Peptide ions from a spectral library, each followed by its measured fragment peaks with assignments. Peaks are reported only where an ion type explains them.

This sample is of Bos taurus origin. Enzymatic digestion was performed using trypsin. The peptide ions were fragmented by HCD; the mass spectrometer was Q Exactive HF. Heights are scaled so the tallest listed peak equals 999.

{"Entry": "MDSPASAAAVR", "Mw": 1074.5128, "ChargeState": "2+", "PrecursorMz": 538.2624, "peak_list": [[175.12, 904, "y1"], [219.08, 222, "a2"], [242.15, 650, "int AAV"], [247.07, 580, "b2"], [371.71, 414, "y8 2+"], [416.26, 219, "y4"], [487.30, 294, "y5"], [574.33, 954, "y6"], [645.37, 858, "y7"], [742.42, 999, "y8"], [829.45, 531, "y9"]]}
Assignment confidence: confident

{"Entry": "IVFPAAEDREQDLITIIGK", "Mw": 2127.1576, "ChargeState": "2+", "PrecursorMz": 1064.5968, "peak_list": [[120.08, 362, "imm F"], [129.10, 250, "y1-H2O"], [147.11, 260, "y1"], [185.16, 628, "a2"], [204.13, 999, "y2"], [213.16, 988, "b2"], [317.22, 745, "y3"], [430.30, 236, "y4"], [531.35, 359, "y5"], [686.33, 218, "b12 2+"], [742.87, 306, "b13 2+"], [840.93, 322, "b15-H2O 2+"], [884.97, 327, "y16 2+"], [958.51, 230, "y17 2+"], [1371.65, 428, "b12"], [1597.83, 359, "b14"], [1680.87, 210, "b15-H2O"], [1698.88, 264, "b15"], [1768.93, 397, "y16"], [1811.96, 324, "b16"]]}
Assignment confidence: probable